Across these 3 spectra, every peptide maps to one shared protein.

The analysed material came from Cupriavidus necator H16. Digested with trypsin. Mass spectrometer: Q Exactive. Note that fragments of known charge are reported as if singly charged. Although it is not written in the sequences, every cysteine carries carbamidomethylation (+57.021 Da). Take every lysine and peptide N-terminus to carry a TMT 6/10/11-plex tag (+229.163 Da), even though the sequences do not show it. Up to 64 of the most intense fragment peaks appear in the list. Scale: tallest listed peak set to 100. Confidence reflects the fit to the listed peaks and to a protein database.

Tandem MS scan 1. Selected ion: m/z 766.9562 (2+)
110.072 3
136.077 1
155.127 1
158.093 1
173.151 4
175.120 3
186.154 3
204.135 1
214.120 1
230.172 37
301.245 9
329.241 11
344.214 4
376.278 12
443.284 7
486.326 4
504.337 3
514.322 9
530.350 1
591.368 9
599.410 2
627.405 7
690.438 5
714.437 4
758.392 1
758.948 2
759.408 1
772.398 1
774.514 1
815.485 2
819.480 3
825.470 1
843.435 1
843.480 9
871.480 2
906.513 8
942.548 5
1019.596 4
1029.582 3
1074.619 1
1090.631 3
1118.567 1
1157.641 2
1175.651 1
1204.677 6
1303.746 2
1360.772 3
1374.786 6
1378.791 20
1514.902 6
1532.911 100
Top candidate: VNALSEVSQK
P(correct): 0.99
Alternative assignments: nothing close
Assignments:
y1: 376.278
y2: 504.337
y3: 591.368
y4: 690.438
y5: 819.480
y6: 906.513
y7: 1019.596
y8: 1090.631
y9: 1204.677
b1: 329.241
b2: 443.284
b3: 514.322
b4: 627.405
b5: 714.437
b6: 843.480
b7: 942.548
b8: 1029.582
b9: 1157.641
b6-18: 825.470
a1: 301.245
a3: 486.326
a4: 599.410
a6: 815.485
precursor: 1532.911
intact tag: 230.172

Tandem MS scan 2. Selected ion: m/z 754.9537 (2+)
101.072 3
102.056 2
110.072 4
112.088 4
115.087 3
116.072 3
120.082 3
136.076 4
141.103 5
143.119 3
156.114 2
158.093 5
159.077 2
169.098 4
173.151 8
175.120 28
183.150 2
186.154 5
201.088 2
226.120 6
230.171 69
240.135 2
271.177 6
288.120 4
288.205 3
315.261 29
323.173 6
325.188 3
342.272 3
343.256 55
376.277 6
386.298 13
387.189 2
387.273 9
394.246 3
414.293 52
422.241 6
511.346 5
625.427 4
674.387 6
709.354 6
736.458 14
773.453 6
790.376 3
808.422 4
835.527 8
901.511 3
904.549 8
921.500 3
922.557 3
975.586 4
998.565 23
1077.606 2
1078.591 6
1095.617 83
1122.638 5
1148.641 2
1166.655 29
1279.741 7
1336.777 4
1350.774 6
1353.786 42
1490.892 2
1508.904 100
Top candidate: LAPPQVSAEVLR
P(correct): 0.99
Alternative assignments: nothing close
Assignments:
y1: 175.120
y2: 288.205
y3: 387.273
y6: 674.387
y7: 773.453
y8: 901.511
y9: 998.565
y10: 1095.617
y11: 1166.655
b1: 343.256
b2: 414.293
b3: 511.346
b5: 736.458
b6: 835.527
b7: 922.557
b9: 1122.638
y1-17: 158.093
y2-17: 271.177
y10-18: 1077.606
y10-17: 1078.591
y11-18: 1148.641
b7-18: 904.549
b8-18: 975.586
a1: 315.261
a2: 386.298
precursor: 1508.904
internal AP-28: 141.103
internal SA: 159.077
internal AP: 169.098
internal AE: 201.088
internal PQ: 226.120
internal SAE: 288.120
internal PPQ: 323.173
internal PQV: 325.188
internal VSAE: 387.189
internal PPQV: 422.241
immonium Q: 101.072
immonium E: 102.056
immonium R-17: 112.088
intact tag: 230.171

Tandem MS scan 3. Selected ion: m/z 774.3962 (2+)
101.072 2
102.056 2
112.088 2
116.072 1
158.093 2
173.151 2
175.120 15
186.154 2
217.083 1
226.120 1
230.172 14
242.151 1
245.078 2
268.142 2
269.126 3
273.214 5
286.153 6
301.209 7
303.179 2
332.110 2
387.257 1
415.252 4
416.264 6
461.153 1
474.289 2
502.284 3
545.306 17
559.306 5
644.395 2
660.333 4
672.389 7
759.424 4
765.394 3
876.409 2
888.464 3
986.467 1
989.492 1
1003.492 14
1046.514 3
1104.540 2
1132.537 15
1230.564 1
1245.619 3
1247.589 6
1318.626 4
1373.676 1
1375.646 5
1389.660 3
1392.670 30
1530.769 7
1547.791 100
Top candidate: ANSGLSEDEIQR
P(correct): 0.99
Alternative assignments: nothing close
Assignments:
y1: 175.120
y2: 303.179
y3: 416.264
y4: 545.306
y5: 660.333
y7: 876.409
y8: 989.492
y9: 1046.514
y11: 1247.589
b1: 301.209
b2: 415.252
b3: 502.284
b4: 559.306
b5: 672.389
b6: 759.424
b7: 888.464
b8: 1003.492
b9: 1132.537
b10: 1245.619
b11: 1373.676
y1-17: 158.093
y2-17: 286.153
y11-17: 1230.564
b8-17: 986.467
a1: 273.214
a2: 387.257
a3: 474.289
a5: 644.395
a9: 1104.540
precursor-18^2: 765.394
precursor: 1547.791
internal SE: 217.083
internal IQ: 242.151
internal ED: 245.078
internal SED: 332.110
internal SEDE: 461.153
immonium Q: 101.072
immonium E: 102.056
immonium R-17: 112.088
intact tag: 230.172

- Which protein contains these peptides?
  Chaperone protein DnaK (dnaK, Q0K757).

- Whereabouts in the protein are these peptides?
  LAPPQVSAEVLR (110-121), ANSGLSEDEIQR (504-515), VNALSEVSQK (589-598).

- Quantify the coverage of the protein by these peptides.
  Of 650 residues, they cover 34 (5%).